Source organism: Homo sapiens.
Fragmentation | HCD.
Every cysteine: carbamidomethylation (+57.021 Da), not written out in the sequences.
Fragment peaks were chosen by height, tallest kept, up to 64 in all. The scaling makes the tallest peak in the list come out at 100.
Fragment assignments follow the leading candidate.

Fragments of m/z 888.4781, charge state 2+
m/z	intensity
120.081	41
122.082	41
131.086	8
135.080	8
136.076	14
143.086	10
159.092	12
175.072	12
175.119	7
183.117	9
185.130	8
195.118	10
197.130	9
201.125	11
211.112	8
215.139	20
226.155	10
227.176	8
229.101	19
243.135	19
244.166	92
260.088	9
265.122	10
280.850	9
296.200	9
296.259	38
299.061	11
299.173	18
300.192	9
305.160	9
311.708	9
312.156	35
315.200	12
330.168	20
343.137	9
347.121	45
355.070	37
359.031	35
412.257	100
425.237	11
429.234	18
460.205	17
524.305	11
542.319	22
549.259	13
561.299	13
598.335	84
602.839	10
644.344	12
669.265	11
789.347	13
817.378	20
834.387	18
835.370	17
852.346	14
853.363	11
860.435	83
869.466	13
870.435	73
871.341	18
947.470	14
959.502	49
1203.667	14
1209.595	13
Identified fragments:
120.081 → immonium F
159.092 → immonium W
226.155 → b2
244.166 → y2
315.200 → y3
412.257 → y4
598.335 → y5
860.435 → y7
959.502 → y8
Peptide candidates: {"PKRKCFVFDWPAPK": 0.98}
Modifications: only the fixed ones; Formula: C85H126N22O18S; Calculated mass: 1774.9341 Da; Mass error: +4.2 ppm; Explained intensity: 35%; Cleavages seen: 7 of 13; Source protein: Guanylate-binding protein 2 (GBP2, P32456); Residues: 229-242; Species: Homo sapiens; Observed mass: 1774.942 Da